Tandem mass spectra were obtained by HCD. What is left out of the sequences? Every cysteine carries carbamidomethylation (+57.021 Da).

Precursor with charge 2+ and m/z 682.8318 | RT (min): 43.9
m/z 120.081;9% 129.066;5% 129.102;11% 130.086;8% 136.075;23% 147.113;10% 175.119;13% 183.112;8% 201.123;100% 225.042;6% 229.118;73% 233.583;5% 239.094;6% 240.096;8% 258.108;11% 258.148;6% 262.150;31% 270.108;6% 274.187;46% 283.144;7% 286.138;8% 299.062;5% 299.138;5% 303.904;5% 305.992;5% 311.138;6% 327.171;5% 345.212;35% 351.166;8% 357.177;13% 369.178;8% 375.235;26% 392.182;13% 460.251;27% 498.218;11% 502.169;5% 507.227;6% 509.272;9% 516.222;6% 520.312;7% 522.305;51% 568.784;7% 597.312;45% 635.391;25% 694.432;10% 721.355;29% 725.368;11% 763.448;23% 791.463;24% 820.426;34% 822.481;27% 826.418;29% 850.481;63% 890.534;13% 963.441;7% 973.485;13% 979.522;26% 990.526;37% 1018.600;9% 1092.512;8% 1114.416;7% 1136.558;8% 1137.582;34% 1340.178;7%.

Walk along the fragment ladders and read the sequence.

The precursor at m/z 682.8318, charge 2+, has a neutral mass of 1363.649 Da.

Starting from water plus a proton (19.018), the y series reads from the C-terminus:
y1 175.119: +156.101 = R
y2 274.187: +99.068 = V
y ion 460.251: +186.064 = perhaps W, or A + D, or E + G (order unknown)
y ion 597.312: +137.061 = H
y ion 725.368: +128.056 = Q
y ion 826.418: +101.050 = T
y ion 973.485: +147.067 = F
y ion 1136.558: +163.073 = Y
Last y -> MH+ (whole peptide): 228.10 = perhaps D + L/I, or E + V, or M + P, or N + N (order unknown)

b-ion ladder, read starting at the N-terminus, from a single proton (1.007):
b2 229.118: +228.111 = perhaps D + L/I, or E + V, or M + P (order unknown)
b3 392.182: +163.064 = Y

These singly charged ions give only part of the sequence: [gap 228.111]YFTQH[gap 186.064]VR.

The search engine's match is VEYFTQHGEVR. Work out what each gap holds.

VE accounts for the 228.111 gap (calc. 228.111).
GE accounts for the 186.064 gap (calc. 186.064).
Total: 1363.652 Da calculated, 1363.649 Da from the precursor.

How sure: 99%
Peaks accounted for: a2 201.123, b2 229.118, y2 274.187, y5 597.312, y7 826.418, y4 460.251, immonium Y 136.075, b3 392.182, y1 175.119, y8 973.485, y6 725.368, immonium F 120.081, y9 1136.558, GEV internal 286.138, y9++ 568.784